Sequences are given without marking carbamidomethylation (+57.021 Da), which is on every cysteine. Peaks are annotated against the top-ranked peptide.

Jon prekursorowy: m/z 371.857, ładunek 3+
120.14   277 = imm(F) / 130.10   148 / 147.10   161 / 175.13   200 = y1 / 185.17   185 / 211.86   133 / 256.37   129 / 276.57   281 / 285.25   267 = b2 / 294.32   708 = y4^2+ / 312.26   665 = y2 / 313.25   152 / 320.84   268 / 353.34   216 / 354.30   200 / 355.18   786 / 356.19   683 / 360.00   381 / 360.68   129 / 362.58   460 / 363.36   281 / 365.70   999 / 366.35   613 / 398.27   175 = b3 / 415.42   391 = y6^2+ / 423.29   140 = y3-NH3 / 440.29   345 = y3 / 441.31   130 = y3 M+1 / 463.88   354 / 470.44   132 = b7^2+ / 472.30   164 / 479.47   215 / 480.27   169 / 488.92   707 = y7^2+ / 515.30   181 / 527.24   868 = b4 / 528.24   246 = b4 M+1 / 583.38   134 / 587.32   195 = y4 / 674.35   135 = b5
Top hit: HFIEFQHR
ID confidence: secure, 99%
Other candidates: n/a
Chemical formula: C52H72N16O12; Monoisotopic mass: 1112.5516 Da; Bond coverage: 7 of 7; Neutral mass: 1112.549 Da

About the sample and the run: Derived from Magallana gigas. Sample details: material: gill mitochondria; extract: phosphoprotein-enriched mitochondrial proteins. Protein cleavage by trypsin. Fragments were measured at unit resolution, so match them within 0.5 m/z.